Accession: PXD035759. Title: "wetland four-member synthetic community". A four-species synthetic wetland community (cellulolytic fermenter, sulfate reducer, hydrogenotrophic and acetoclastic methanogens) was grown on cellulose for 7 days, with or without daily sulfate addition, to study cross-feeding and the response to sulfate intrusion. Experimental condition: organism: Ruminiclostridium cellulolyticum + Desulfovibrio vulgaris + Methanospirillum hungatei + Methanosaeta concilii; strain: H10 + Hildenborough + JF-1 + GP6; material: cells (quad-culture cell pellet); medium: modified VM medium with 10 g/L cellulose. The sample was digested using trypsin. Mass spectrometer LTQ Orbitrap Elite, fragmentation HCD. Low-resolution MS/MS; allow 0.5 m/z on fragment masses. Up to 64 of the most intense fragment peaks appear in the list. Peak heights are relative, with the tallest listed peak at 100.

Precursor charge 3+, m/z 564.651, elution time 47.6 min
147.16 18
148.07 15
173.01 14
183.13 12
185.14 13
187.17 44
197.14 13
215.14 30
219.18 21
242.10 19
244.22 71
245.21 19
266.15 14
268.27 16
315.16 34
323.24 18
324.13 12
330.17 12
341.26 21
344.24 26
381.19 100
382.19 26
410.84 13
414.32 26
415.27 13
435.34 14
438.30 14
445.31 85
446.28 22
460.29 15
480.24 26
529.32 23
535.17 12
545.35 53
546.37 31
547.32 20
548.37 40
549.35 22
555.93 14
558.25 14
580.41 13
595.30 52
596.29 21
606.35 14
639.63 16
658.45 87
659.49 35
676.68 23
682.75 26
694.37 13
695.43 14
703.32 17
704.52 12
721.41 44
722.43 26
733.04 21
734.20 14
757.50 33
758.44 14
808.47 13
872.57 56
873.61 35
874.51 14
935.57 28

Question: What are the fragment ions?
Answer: {"147.16": "y1", "242.10": "b2", "244.22": "y2", "315.16": "y3", "323.24": "b3-18", "341.26": "b3", "410.84": "b8^2", "414.32": "y4", "438.30": "b4", "545.35": "y5", "606.35": "b6", "658.45": "y6", "659.49": "y6 M+1", "676.68": "y13^2", "721.41": "b7", "722.43": "b7 M+1", "757.50": "y7", "758.44": "y7 M+1", "872.57": "y8", "873.61": "y8 M+1", "935.57": "b9"}

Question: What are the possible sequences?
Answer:
#1 QIVPPADVDVIMVAPK (prob. 99%)